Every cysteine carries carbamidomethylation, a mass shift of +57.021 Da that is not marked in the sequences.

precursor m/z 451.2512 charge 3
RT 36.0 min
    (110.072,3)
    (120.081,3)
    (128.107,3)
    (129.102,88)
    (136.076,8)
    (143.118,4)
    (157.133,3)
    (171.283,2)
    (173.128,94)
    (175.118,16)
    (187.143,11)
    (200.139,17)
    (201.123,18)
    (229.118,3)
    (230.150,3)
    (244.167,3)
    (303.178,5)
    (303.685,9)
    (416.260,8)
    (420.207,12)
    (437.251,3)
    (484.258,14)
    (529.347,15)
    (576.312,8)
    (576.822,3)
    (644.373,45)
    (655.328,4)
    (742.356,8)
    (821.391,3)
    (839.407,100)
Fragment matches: imm Y (136.076), a2 (173.128), y1 (175.118), internal AK (200.139), b2 (201.123), y7++ (420.207), y3 (437.251), y8++ (484.258), y10++ (576.312), y5 (655.328), y6 (742.356), y7-H2O (821.391), y7 (839.407)
Best candidate: SLLAKPSSMYVR
Est. probability: 99%
Other possibilities: none in contention
Modifications: none | Theoretical neutral mass: 1350.7330 Da | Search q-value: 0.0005 | Order not shown by the fragments: S1-L2, L3-A4, S8-M9, Y10-V11

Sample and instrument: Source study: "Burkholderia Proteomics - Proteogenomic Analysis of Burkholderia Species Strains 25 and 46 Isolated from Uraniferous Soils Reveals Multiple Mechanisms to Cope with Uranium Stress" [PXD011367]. This one is from Burkholderia sp. H5.7(2011). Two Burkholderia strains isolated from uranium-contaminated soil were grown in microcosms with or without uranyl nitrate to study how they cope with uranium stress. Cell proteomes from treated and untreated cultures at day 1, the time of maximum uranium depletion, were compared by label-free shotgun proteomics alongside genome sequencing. The proteins had been digested by trypsin. Recorded on Q Exactive.